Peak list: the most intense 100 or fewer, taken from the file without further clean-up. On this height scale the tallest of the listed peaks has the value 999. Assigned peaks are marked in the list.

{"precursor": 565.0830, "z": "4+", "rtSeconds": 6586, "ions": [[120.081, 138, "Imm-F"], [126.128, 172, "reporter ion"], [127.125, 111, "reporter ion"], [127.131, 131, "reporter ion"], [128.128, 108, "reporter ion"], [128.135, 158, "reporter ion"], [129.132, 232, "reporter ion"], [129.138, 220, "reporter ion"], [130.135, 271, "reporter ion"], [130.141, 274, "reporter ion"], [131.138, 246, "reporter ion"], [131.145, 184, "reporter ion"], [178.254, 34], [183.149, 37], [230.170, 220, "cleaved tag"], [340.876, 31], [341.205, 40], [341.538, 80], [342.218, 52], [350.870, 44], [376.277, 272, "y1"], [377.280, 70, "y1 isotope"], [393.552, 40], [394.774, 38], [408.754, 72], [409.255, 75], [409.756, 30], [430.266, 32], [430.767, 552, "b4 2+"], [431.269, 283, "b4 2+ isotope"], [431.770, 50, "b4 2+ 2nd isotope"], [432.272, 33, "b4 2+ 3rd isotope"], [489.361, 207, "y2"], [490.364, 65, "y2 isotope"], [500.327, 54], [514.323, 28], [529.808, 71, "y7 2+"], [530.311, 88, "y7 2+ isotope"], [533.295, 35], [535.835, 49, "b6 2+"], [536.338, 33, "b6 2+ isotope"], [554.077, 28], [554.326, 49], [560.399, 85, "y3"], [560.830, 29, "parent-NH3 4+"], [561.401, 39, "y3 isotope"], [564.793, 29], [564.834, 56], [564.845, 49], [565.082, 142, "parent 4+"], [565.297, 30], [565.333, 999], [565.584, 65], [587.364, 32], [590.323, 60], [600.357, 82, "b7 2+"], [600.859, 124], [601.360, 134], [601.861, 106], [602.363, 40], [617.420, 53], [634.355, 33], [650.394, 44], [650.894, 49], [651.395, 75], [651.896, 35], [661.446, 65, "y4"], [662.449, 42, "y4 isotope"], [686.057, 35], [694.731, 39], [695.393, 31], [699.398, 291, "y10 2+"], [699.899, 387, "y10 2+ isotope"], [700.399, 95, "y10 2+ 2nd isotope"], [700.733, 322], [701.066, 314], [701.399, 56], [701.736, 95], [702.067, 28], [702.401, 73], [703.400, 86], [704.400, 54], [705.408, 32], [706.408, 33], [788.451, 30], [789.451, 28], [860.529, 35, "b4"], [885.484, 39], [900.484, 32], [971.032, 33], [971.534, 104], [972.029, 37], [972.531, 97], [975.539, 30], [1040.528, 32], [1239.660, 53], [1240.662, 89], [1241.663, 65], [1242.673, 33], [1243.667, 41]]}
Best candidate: (tmt)-TGK(tmt)DPIEVFETALK(tmt) with a sodium ion in place of a proton (+21.982 Da); the site is not settled
Estimated confidence: strong
Source protein: Small ribosomal subunit protein uS7 (rpsG, B8G1W2); Protein positions: 54-67; Species: Desulfitobacterium hafniense; Precursor neutral mass: 2256.303 Da

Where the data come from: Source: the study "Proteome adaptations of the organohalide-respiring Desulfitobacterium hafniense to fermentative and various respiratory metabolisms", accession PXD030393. The analysed material came from Desulfitobacterium hafniense DCB-2. Conditions of this sample: strain: DCB-2; material: cells; extract: OFF-Gel peptide fraction; fraction: 03. Enzyme used for proteolysis: trypsin. The measurements used Orbitrap Fusion Lumos as the mass spectrometer and HCD for fragmentation.